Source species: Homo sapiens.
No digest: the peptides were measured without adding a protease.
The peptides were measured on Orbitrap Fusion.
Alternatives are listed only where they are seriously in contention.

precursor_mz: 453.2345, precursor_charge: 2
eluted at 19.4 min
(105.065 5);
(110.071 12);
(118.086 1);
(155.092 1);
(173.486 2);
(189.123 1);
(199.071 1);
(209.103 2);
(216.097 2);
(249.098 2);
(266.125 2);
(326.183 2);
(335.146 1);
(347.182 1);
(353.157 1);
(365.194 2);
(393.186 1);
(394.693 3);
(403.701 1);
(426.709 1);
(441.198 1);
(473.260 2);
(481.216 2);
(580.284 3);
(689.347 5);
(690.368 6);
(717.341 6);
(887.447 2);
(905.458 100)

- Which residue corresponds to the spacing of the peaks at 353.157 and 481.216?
  With a residue mass of 128.059, glutamine (Q) matches the gap of 128.059.

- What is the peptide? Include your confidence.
  SQHQVHAV - firm, 99%

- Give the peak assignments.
  118.09: y1 | 189.12: y2 | 326.18: y3 | 690.37: y6 | 216.10: b2 | 353.16: b3 | 481.22: b4 | 580.28: b5 | 717.34: b6 | 394.69: b7(2+) | 199.07: b2-NH3 | 335.15: b3-H2O | 689.35: a6 | 905.46: parent | 365.19: int HQV | 110.07: imm H

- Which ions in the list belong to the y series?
  y1, y2, y3 and y6.